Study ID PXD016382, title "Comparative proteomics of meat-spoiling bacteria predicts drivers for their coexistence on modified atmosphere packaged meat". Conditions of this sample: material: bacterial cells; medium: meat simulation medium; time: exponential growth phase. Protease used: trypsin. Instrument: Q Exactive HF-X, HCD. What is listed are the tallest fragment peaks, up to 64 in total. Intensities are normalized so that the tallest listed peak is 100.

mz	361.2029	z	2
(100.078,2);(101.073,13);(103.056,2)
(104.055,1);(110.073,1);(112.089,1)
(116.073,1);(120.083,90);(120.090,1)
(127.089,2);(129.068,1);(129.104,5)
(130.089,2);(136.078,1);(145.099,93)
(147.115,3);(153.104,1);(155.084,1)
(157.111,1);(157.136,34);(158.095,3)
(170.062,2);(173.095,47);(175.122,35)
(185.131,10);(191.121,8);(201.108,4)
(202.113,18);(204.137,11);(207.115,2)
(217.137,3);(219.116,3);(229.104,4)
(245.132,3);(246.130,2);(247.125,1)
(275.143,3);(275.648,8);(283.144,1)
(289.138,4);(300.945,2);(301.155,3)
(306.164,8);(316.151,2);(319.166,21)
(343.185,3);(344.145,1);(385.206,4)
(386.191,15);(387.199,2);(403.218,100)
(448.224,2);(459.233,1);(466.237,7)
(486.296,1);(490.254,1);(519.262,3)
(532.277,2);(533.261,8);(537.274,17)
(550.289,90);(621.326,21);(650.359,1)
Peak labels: 147.115 y1, 204.137 y2, 319.166 y3, 466.237 y4, 537.274 y5, 650.359 y6, 185.131 b2, 129.104 y1-18, 130.089 y1-17, 301.155 y3-18, 448.224 y4-18, 157.136 a2, 120.083 imm(F)
Candidate peptides:
#1 ALAFN[Deamidated]GK [0.95]
Formula: C33H52N8O10 | Calculated mass: 720.3806 Da | Matched intensity: 28% | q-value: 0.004 | Measured neutral mass: 720.391 Da